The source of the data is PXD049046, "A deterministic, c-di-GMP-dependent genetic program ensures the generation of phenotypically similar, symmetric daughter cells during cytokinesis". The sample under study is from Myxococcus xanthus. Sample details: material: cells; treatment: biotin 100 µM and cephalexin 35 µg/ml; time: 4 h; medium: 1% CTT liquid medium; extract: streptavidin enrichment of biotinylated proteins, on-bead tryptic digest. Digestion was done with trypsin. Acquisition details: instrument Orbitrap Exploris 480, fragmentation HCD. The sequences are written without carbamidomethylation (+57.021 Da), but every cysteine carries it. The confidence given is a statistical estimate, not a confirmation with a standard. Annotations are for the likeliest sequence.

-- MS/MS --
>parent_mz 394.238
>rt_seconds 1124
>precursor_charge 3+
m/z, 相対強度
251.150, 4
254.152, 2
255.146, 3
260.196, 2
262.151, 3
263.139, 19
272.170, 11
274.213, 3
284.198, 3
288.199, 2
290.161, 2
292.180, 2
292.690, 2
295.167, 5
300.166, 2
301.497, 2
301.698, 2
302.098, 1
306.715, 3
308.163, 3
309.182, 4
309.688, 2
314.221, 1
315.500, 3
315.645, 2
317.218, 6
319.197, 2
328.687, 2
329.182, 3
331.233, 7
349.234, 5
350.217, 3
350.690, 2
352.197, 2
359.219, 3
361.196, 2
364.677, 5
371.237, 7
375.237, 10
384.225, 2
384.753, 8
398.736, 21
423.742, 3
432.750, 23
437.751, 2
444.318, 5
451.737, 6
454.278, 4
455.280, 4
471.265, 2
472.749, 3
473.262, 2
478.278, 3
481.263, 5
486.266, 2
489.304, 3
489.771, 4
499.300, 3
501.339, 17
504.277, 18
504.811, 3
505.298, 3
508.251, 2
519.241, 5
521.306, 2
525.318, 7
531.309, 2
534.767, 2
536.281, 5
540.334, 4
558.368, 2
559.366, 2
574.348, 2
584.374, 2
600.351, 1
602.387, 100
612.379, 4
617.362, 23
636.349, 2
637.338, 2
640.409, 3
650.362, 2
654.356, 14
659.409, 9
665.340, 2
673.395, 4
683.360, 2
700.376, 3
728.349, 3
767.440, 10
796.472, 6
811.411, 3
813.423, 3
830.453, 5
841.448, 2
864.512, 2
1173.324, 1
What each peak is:
319.197: y3
489.304: y5
602.387: y6
301.698: y6++
659.409: y7
796.472: y8
398.736: y8++
455.280: y9++
504.811: y10++
540.334: y11++
584.374: y6-H2O
292.690: y6-H2O++
254.152: b3-H2O
284.198: int AVI
350.217: int VIH
Peptide call: TAVIHGIGLTAK
Chance of being right: 99%
Modified residues: none
Theoretical neutral mass: 1179.6976 Da
Matched intensity: 31%
Cleavages seen: 8 of 11
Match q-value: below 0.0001
Measured neutral mass: 1179.692 Da
Order not fixed by the main ion series: G8-L9, T10-K12
Likely interfering peptide: LTHPSFQVPR (3+, m/z 394.55): y2 272.170, b3 352.197, y3 371.237, y4 499.300, b5 536.281, b7 811.411, y7 830.453